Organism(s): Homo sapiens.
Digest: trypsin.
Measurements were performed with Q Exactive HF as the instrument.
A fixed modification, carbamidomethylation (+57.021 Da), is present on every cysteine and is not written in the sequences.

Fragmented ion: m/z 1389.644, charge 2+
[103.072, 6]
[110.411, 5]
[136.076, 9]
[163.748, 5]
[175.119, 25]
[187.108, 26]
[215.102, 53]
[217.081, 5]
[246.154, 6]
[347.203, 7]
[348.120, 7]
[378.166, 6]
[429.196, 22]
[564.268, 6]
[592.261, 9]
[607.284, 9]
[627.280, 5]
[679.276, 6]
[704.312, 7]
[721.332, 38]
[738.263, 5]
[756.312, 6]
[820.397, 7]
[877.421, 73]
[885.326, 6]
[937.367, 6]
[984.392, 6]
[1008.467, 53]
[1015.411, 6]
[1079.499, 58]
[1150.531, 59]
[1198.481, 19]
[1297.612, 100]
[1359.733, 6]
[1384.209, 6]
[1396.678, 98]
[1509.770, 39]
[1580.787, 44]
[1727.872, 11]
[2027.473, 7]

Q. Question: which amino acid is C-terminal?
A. Residue: arginine (R).

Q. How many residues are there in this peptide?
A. Length: 25 residues.

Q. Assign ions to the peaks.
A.
mz,ion
175.12,y(1)
246.15,y(2)
347.20,y(3)
607.28,y(5)
721.33,y(6)
820.40,y(7)
877.42,y(8)
1008.47,y(9)
1079.50,y(10)
1150.53,y(11)
1297.61,y(12)
1396.68,y(13)
1509.77,y(14)
1580.79,y(15)
1727.87,y(16)
215.10,b(2)
429.20,b(4)
592.26,b(5)
937.37,b(8)
1198.48,b(10)
704.31,y(6)-NH3
187.11,a(2)
564.27,a(5)
217.08,SE internal
378.17,VDY internal
136.08,immonium Y

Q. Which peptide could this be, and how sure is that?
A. DVVDYSEENFAIVFAAMGVNMETAR
Estimated probability: 0.99

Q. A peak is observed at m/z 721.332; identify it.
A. At m/z 721.332: y(6), corresponding to the last 6 residues (NMETAR), charge 1+.

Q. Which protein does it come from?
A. V-type proton ATPase subunit B, brain isoform (ATP6V1B2, P21281), residues 218 to 242.